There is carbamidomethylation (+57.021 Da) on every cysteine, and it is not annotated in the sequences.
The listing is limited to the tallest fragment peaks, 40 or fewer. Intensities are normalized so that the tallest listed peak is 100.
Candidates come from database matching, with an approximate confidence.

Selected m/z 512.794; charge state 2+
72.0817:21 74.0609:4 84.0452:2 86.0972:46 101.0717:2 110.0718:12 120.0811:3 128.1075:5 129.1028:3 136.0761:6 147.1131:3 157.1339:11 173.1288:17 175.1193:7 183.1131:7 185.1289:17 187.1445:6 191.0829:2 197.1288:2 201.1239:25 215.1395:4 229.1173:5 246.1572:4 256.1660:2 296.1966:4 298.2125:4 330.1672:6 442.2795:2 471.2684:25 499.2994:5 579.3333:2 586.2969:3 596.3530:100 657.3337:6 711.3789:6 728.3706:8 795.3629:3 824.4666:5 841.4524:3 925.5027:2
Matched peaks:
175.1193  y1 +R
246.1572  y2 +A
442.2795  y4 +PV
499.2994  y5 +G
596.3530  y6 +P
711.3789  y7 +D
824.4666  y8 +L
925.5027  y9 +T
201.1239  b2 +VT
579.3333  y6-NH3
183.1131  b2-H2O
296.1966  b3-H2O
173.1288  a2
187.1445  int. TL-CO
197.1288  int. PV
215.1395  int. TL
229.1173  int. LD
330.1672  int. TLD
72.0817  imm. V
74.0609  imm. T
86.0972  imm. L/I
Proposed sequence: VTLDPGPVAR
Estimated confidence: 0.99
PTMs: none | Chemical formula: C45H77N13O14 | Bond coverage: 8 of 9 | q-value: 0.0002 | Protein: L-cysteine:1D-myo-inositol 2-amino-2-deoxy-alpha-D-glucopyranoside ligase (mshC, A0ABY3Z9M7) | Position in protein: 30-39 | Species: Streptomyces rimosus | Residues the ladder does not order: P7-V8

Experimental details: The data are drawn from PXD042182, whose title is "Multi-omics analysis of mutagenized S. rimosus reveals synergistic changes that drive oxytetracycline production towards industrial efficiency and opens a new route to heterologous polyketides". The sample analysed here came from Streptomyces rimosus subsp. rimosus. Digestion: trypsin. The experiment used Q Exactive HF as its mass spectrometer. The software merged each recognised isotope cluster into one peak at charge 1.